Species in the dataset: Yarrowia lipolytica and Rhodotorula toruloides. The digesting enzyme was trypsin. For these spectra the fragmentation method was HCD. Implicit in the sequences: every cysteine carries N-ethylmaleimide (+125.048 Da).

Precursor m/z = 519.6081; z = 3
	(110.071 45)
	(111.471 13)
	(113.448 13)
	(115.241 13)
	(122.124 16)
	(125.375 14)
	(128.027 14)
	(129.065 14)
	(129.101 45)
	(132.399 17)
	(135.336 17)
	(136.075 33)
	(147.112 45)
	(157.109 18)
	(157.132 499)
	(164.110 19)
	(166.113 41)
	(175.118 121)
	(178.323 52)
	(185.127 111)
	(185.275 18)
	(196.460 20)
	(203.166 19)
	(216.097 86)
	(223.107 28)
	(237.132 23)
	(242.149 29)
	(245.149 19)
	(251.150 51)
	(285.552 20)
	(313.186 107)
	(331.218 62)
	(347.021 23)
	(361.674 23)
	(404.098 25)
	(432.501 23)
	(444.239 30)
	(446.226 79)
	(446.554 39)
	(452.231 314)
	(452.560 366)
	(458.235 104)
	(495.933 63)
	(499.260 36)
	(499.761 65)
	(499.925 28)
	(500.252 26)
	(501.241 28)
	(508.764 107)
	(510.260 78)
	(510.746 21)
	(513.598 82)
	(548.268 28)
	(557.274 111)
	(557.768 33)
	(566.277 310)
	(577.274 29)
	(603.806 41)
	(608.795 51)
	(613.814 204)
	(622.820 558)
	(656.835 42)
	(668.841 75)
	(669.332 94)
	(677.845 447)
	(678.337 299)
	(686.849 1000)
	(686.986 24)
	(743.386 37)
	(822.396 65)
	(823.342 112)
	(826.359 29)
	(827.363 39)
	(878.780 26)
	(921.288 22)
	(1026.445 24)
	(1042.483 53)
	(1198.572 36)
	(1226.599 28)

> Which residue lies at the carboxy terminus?
Arginine, written R.

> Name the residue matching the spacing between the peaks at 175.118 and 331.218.
Subtraction gives 156.100, which matches the residue mass of arginine (R) (156.101).

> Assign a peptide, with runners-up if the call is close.
AIQIDESTRPDRR (0.99)

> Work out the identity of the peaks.
  157.109 y_1-H2O
  157.132 a_2
  166.113 y_2++
  175.118 y_1
  185.127 b_2
  242.149 internal IQ
  313.186 b_3
  331.218 y_2
  444.239 y_7++
  458.235 y_11+++
  499.761 y_8-H2O++
  500.252 y_8-NH3++
  508.764 y_8++
  513.598 precursor-H2O+++
  557.274 y_9-H2O++
  557.768 y_9-NH3++
  566.277 y_9++
  613.814 b_11++
  622.820 y_10++
  677.845 y_11-H2O++
  678.337 y_11-NH3++
  686.849 y_11++
  743.386 y_12++
  1226.599 b_11